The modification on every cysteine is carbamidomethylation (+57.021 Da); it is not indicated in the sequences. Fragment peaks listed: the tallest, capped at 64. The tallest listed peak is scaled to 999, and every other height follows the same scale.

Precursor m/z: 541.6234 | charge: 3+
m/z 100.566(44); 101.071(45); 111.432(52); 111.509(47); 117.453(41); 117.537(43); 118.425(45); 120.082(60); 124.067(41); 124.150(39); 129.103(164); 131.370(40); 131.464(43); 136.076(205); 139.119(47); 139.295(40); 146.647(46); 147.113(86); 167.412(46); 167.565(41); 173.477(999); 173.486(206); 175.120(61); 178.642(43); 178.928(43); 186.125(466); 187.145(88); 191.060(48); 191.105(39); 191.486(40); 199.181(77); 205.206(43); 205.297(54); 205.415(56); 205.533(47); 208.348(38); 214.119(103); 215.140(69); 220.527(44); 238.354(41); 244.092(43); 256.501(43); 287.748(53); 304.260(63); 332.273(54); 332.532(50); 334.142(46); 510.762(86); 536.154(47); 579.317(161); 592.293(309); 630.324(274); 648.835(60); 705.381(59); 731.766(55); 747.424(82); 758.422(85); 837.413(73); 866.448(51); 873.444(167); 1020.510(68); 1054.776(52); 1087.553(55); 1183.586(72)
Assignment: NVIIYFDKPTQER
Conf.: almost certain, 99%
Modifications: none | Precursor error: +1.2 ppm | Share of listed intensity explained: 36% | Bonds covered: 8 of 12 | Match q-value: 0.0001 | Source protein: protein-glutamate O-methyltransferase (cheR-1, Q72BN9) | Location: 218-230 | Protein's organism: Nitratidesulfovibrio vulgaris | Residues whose order the peaks leave open: N1-V2, P9-E12
Fragment matches:
  175.120 y1
  630.324 y5
  758.422 y6
  873.444 y7
  1020.510 y8
  510.762 y8++
  1183.586 y9
  592.293 y9++
  648.835 y10++
  705.381 y11++
  214.119 b2
  186.125 a2
  101.071 immonium Q
  120.082 immonium F
  136.076 immonium Y

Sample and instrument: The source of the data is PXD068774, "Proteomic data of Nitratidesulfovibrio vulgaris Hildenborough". The origin of the sample is Nitratidesulfovibrio vulgaris str. Hildenborough. Cell pellets freeze-thaw lysed, deoxycholate, DTT/IAA, in-solution trypsin digestion, BSA spike, C18 ziptip desalting; nanoLC C18 120-min gradient, Orbitrap Fusion positive mode, CID MS2 in ion trap, label-free. The peptides come from proteins digested with trypsin. Run on Orbitrap Fusion, fragmented with HCD.